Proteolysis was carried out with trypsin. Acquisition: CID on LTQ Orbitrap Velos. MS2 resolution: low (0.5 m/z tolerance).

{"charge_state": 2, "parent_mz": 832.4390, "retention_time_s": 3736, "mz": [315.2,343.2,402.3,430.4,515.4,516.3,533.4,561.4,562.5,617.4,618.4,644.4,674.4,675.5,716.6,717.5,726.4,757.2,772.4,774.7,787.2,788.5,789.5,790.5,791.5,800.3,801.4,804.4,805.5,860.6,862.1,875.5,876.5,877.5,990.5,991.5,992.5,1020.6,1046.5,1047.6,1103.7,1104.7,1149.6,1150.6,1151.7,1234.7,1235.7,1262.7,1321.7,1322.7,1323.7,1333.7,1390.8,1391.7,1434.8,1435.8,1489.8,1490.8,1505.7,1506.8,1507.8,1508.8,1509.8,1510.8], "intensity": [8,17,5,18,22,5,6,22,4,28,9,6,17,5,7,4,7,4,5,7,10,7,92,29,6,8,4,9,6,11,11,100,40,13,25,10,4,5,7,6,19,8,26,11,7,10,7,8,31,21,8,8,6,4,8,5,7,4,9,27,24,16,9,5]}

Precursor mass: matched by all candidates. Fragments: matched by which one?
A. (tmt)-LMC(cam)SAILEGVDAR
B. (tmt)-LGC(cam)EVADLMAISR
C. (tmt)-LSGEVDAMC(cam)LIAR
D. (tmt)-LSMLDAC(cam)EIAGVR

Answer: D, (tmt)-LSMLDAC(cam)EIAGVR.

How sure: secure, 99%
Fragment ions: 875.5 y8; 789.5 b5; 876.5 y8 isotope; 1321.7 y12; 790.5 b5 isotope; 1149.6 b8; 990.5 y9; 561.4 b3; 515.4 y5; 1322.7 y12 isotope; 1103.7 y10; 430.4 b2; 674.4 b4; 343.2 b1; 860.6 b6; 1150.6 b8 isotope; 1234.7 y11; 991.5 y9 isotope; 804.4 y7; 315.2 a1; 1104.7 y10 isotope; 1262.7 b9; 1333.7 b10; 1235.7 y11 isotope; 1489.8 b12; 533.4 a3; 644.4 y6; 1390.8 b11; 805.5 y7 isotope; 772.4 b5-NH3; 516.3 y5 isotope; 675.5 b4 isotope; 1020.6 b7; 1490.8 b12 isotope; 562.5 b3 isotope; 1391.7 b11 isotope